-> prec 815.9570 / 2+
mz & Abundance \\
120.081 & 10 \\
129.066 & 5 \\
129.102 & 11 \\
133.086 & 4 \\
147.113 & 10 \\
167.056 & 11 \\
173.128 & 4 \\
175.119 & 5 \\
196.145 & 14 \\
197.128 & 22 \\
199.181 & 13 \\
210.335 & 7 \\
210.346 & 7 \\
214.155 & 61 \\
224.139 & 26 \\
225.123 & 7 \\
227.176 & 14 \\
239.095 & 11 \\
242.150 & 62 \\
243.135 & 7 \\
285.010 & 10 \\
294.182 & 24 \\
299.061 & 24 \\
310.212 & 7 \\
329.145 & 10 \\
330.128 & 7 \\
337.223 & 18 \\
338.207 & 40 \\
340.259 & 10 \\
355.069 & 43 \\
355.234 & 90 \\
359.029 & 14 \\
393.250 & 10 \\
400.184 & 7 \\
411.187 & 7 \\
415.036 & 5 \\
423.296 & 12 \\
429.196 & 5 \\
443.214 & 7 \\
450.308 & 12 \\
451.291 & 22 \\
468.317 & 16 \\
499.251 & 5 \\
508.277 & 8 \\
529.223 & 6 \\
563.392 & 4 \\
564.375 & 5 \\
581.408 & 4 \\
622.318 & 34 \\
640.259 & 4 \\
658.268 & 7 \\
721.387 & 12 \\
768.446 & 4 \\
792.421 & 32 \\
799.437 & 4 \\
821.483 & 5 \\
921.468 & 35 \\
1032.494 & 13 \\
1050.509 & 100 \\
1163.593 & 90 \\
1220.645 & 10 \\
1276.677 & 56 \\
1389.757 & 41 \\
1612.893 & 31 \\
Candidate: QLLLIEEAVNDVFK (near certain, 99%)
Modifications: none
Formula: C75H123N17O23
Calculated monoisotopic mass: 1629.8978 Da
Share of listed intensity explained: 77%
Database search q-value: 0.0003
Organism: Candidatus Nitrosocaldus
Observed mass: 1629.899 Da
Interpreted peaks: 120.081 (Imm-F), 129.102 (y1-H2O+), 147.113 (y1+), 199.181 (internal LL-CO), 214.155 (a2+), 224.139 (b2-H2O+), 225.123 (b2-NH3+), 227.176 (internal LL), 242.150 (b2+), 243.135 (internal IE), 294.182 (y2+), 329.145 (internal VND), 330.128 (internal EEA), 337.223 (b3-H2O+), 338.207 (b3-NH3+), 340.259 (internal LLL), 355.234 (b3+), 393.250 (y3+), 400.184 (internal AVND), 429.196 (internal EEAV), 443.214 (internal IEEA), 450.308 (b4-H2O+), 451.291 (b4-NH3+), 468.317 (b4+), 508.277 (y4+), 563.392 (b5-H2O+), 564.375 (b5-NH3+), 622.318 (y5+), 721.387 (y6+), 792.421 (y7+), 821.483 (b7-H2O+), 921.468 (y8+), 1032.494 (y9-H2O+), 1050.509 (y9+), 1163.593 (y10+), 1220.645 (b11-H2O+), 1276.677 (y11+), 1389.757 (y12+)

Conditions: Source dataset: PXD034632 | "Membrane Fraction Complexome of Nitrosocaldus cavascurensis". Derived from Candidatus Nitrosocaldus cavascurensis. Sample conditions: material: cell membrane fraction; medium: freshwater medium with 1 mM ammonium chloride and 1 mM pyruvate; setting: bioreactor batch culture at 68 °C, pH 7.0; extract: n-dodecyl-beta-D-maltoside solubilized membrane proteins, blue-native PAGE gel bands. The proteins had been digested by trypsin. Note that the instrument was Q Exactive HF. Multiply charged fragments may be listed at their singly charged m/z, since the data were charge-deconvoluted.